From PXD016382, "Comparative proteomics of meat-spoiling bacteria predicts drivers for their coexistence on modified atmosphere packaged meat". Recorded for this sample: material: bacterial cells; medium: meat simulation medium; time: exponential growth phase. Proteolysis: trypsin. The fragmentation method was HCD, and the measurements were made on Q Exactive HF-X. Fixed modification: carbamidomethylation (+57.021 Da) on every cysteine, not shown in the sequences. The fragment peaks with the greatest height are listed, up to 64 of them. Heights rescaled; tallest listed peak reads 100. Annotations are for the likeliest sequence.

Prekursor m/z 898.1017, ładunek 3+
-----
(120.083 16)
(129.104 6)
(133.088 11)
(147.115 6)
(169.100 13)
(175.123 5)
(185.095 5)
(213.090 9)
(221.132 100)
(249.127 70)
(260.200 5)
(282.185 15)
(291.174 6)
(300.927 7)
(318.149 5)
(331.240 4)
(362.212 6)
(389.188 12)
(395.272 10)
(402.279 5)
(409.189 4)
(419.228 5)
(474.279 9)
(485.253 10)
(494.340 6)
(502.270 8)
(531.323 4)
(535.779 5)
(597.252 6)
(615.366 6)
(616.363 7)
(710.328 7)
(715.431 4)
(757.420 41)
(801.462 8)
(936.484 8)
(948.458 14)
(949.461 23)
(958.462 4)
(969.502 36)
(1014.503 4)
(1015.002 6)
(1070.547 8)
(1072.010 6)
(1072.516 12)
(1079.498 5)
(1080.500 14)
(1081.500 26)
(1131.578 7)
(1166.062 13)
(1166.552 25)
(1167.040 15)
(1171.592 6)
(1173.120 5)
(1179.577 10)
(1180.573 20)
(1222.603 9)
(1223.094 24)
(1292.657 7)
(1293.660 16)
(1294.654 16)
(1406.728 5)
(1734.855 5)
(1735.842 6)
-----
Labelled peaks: y1 = 147.115, y2 = 260.200, y3 = 331.240, y4 = 402.279, y5 = 531.323, y7 = 757.420, y9 = 969.502, y9(2+) = 485.253, y10 = 1070.547, y10(2+) = 535.779, y11 = 1171.592, y16 = 1734.855, y19(2+) = 1014.503, y20(2+) = 1072.010, y22(2+) = 1166.062, y23(2+) = 1222.603, b2 = 249.127, b3 = 362.212, b4 = 419.228, b9 = 958.462, b20(2+) = 1081.500, y1-18 = 129.104, a2 = 221.132, int PD-28 = 185.095, int PD = 213.090, int N[+0.9840]GVH = 409.189, Imm-F = 120.083, y19(2+) M+1 = 1015.002, y20(2+) M+1 = 1072.516
Sequence: TFLGMN[+0.9840]GVHPDFGFTTPDPEEAALK [0.95]
Elemental formula: C122H178N28O39S | Calculated monoisotopic mass: 2691.2527 Da | Error: +11.4 ppm | Matched intensity: 54% | Backbone bonds with an ion: 15 of 24 | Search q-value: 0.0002 | Source protein: DeoR/GlpR family DNA-binding transcription regulator (CKN69_07605, A0A2R7ZZK6) | Residues: 167-191 | Protein's organism: Carnobacterium divergens | Precursor neutral mass: 2691.283 Da | Order taken from the database: T1-F2, G7-H9, P10-F14, P17-D18, P19-E20